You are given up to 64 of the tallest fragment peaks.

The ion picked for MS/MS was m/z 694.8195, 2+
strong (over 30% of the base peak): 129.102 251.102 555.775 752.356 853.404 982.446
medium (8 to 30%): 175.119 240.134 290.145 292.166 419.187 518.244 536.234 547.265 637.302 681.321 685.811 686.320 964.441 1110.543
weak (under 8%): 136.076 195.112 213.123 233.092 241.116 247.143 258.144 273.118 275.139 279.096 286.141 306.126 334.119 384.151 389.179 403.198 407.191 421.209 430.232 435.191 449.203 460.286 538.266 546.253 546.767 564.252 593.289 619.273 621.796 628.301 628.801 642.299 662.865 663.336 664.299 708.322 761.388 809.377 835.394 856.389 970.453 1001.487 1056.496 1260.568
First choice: DYKETAYVEDR
Match confidence: 99%
Chemical formula: C60H89N15O23
Theoretical neutral mass: 1387.6256 Da
Mass error: -0.8 ppm
Matched intensity: 73%
Precursor neutral mass: 1387.624 Da
Residues the ladder does not order: Y7-V8
Marked peaks: 136.076: imm Y; 175.119: y(1)+; 240.134: internal-KE-H2O; 251.102: a(2)+; 258.144: internal-KE; 273.118: y(2)-NH3+; 279.096: b(2)+; 290.145: y(2)+; 292.166: internal-YK; 389.179: b(3)-H2O+; 403.198: internal-YKE-H2O; 407.191: b(3)+; 419.187: y(3)+; 421.209: internal-YKE; 430.232: internal-KETA; 536.234: b(4)+; 546.767: y(9)-H2O++; 547.265: y(9)-NH3++; 555.775: y(9)++; 619.273: b(5)-H2O+; 628.301: y(10)-H2O++; 628.801: y(10)-H2O++ 13C; 637.302: y(10)++; 664.299: y(5)-NH3+; 681.321: y(5)+; 685.811: parent-H2O++; 708.322: b(6)+; 752.356: y(6)+; 835.394: y(7)-H2O+; 853.404: y(7)+; 964.441: y(8)-H2O+; 970.453: b(8)+; 982.446: y(8)+; 1110.543: y(9)+

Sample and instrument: The sample: run type: standard. Fragmentation method: HCD. Origin: chemical peptide synthesis.